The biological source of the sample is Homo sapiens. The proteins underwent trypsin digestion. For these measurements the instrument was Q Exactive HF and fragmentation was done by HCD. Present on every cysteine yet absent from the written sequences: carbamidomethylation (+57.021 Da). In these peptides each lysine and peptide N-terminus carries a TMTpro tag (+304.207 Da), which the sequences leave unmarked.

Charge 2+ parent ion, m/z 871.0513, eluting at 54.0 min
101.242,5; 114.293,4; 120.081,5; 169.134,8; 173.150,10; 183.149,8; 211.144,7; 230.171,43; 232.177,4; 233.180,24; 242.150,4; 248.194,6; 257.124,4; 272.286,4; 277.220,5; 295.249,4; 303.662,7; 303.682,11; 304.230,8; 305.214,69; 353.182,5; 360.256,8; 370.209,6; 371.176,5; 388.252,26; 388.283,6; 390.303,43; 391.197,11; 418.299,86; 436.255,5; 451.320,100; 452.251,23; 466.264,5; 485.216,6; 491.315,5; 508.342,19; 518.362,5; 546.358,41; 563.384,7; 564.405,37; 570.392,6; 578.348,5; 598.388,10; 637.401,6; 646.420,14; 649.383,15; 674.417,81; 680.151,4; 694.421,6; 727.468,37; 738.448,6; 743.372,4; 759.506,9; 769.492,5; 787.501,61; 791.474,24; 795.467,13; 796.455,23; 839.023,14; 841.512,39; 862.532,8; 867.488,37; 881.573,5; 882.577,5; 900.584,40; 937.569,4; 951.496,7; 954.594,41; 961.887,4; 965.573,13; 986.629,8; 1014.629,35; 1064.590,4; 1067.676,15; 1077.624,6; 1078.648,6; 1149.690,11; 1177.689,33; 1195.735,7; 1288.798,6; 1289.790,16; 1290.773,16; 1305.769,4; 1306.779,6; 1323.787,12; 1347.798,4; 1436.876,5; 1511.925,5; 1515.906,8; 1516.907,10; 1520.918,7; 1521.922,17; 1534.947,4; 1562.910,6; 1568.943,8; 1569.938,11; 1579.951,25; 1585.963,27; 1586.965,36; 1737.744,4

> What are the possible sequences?
IQQILNYIK 99%

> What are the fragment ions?
QI internal 242.150
QQ internal 257.124
whole tag 305.214
QQI internal 370.209
a1 390.303
LNY internal 391.197
b1 418.299
y1 451.320
a2 518.362
b2 546.358
y2 564.405
a3 646.420
b3 674.417
y3 727.468
a4 759.506
b4-H2O 769.492
b4 787.501
y4 841.512
p-NH3 2+ 862.532
b5-H2O 882.577
b5 900.584
y5-NH3 937.569
y5 954.594
a6 986.629
b6 1014.629
y6 1067.676
a7 1149.690
b7 1177.689
y7 1195.735
b8 1290.773
y8-NH3 1306.779
y8 1323.787
Probably co-isolated: SVSAFAPICNPVLCPWGK, 3+, precursor 871.14. Ions: b2 491.315, y2 508.342, b3 578.348, b4 649.383, y3 694.421, y4 791.474, b5 796.455, b6 867.488, y6 1064.590, b8 1077.624